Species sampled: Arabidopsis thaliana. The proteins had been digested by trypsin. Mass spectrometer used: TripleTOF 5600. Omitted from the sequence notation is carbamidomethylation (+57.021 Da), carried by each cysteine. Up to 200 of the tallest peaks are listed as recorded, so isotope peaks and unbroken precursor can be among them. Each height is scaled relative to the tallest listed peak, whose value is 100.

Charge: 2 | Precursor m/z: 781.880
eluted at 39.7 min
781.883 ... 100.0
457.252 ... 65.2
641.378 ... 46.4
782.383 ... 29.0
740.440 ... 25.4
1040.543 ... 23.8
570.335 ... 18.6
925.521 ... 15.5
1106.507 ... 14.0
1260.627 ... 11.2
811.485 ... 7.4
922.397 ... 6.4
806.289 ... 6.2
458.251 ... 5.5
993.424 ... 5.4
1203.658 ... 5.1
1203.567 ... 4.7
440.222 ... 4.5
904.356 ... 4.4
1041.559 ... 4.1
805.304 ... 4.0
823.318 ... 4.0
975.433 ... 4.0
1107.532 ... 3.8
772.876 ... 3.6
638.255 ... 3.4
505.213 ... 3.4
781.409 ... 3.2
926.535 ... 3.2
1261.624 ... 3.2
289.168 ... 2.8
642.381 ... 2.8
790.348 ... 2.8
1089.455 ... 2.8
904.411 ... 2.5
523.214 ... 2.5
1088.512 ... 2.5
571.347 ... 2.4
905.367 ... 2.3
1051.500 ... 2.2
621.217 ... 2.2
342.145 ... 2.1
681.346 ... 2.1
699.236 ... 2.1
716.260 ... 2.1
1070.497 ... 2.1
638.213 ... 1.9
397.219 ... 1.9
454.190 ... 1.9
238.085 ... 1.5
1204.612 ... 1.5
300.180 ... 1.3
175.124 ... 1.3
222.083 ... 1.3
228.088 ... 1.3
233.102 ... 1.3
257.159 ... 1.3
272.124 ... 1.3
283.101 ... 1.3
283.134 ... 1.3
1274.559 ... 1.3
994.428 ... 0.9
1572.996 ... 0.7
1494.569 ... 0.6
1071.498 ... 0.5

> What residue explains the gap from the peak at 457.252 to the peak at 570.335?
The residue matching the gap of 113.083 is leucine or isoleucine (L/I), residue mass 113.084.

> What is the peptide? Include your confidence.
GGSTGYDNAVALPAGGR
How sure: 99%

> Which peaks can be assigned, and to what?
p^2 at 781.883, y5 at 457.252, y7 at 641.378, p^2+i at 782.383, y8 at 740.440, y11 at 1040.543, y6 at 570.335, y10 at 925.521, b12 at 1106.507, y13 at 1260.627, y9 at 811.485, b10 at 922.397, b9-NH3 at 806.289, y5+i at 458.251, b11 at 993.424, b13 at 1203.567, y5-NH3 at 440.222, b9-H2O at 805.304, b9 at 823.318, b11-H2O at 975.433, p-H2O^2 at 772.876, b6-H2O at 505.213, y13+i at 1261.624, y7+i at 642.381, b6 at 523.214, b12-H2O at 1088.512, b5-H2O at 342.145, y14^2 at 681.346, b11+i at 994.428

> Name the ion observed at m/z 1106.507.
m/z 1106.507 is b12: the first 12 residues (GGSTGYDNAVAL), charge 1+.

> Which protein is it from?
Oxygen-evolving enhancer protein 1-1, chloroplastic (PSBO1, P23321), residues 248 to 264; the same sequence is also encoded elsewhere (other genes: 5).

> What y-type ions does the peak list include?
y5, y6, y7, y8, y9, y10, y11, y13 and y14.

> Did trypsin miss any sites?
The peptide contains none.